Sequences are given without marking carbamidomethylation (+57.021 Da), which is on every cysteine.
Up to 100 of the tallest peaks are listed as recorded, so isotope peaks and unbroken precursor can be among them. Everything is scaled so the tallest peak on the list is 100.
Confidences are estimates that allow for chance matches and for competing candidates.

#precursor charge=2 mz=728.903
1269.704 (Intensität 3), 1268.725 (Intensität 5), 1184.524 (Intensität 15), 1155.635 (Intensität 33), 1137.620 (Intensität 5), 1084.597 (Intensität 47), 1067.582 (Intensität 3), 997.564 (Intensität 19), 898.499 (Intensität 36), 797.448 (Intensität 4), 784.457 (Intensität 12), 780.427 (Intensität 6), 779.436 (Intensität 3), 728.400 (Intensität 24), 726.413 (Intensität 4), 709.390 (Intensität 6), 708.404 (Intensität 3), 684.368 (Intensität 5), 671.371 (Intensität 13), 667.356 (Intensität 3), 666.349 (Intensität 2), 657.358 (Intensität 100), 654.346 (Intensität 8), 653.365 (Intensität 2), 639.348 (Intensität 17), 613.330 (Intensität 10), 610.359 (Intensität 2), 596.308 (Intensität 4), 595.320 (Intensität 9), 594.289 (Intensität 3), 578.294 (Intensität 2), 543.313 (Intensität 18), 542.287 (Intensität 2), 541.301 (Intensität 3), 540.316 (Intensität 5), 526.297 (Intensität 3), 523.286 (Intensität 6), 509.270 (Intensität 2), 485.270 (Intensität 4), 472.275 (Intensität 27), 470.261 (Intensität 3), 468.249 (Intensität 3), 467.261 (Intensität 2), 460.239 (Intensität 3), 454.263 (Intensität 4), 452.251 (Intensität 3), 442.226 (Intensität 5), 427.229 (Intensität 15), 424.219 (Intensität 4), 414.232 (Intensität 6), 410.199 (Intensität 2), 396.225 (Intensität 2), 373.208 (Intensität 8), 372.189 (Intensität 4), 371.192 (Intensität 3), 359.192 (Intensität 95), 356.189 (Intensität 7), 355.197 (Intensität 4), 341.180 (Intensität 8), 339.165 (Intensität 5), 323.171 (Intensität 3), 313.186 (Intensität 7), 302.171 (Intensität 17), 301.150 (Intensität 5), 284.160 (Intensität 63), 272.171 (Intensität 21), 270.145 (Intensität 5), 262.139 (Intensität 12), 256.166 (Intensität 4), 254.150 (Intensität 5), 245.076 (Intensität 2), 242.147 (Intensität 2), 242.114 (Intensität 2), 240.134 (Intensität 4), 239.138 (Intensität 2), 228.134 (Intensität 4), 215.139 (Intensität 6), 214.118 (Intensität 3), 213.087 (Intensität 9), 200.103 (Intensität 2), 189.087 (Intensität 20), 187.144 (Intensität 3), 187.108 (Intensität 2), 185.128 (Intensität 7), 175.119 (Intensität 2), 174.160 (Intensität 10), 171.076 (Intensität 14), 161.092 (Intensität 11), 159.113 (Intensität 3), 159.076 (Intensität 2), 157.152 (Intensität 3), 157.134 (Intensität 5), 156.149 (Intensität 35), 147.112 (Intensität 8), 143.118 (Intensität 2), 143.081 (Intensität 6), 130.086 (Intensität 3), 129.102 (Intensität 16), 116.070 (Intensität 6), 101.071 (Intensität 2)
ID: STLASVNIQALPDK
Conf.: confident, 99%
PTMs: none | Calculated mass: 1455.7933 Da | Cleavages seen: 12 of 13 | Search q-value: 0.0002
What each peak is:
101.071  imm Q
129.102  y1-H2O
130.086  y1-NH3
147.112  y1
157.134  LA-CO internal
159.076  AS internal
159.113  SV-CO internal
161.092  a2
171.076  b2-H2O
185.128  LA internal
187.108  SV internal
187.144  TL-CO internal
189.087  b2
200.103  QA internal
213.087  PD internal
214.118  VN internal
215.139  TL internal
228.134  NI internal
262.139  y2
284.160  b3-H2O
301.150  SVN internal
302.171  b3
313.186  IQA internal
341.180  y3-H2O
355.197  b4-H2O
356.189  NIQ internal
359.192  y3
372.189  ASVN internal
373.208  b4
414.232  SVNI internal
427.229  NIQA internal
442.226  b5-H2O
454.263  y4-H2O
460.239  b5
472.275  y4
541.301  b6-H2O
543.313  y5
653.365  y6-H2O
654.346  y6-NH3
671.371  y6
784.457  y7
898.499  y8
997.564  y9
1084.597  y10
1137.620  y11-H2O
1155.635  y11
1268.725  y12

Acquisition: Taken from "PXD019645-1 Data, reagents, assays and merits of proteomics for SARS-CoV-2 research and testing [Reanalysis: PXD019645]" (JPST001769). Protein cleavage by trypsin. The instrument in this experiment was Orbitrap Fusion Lumos.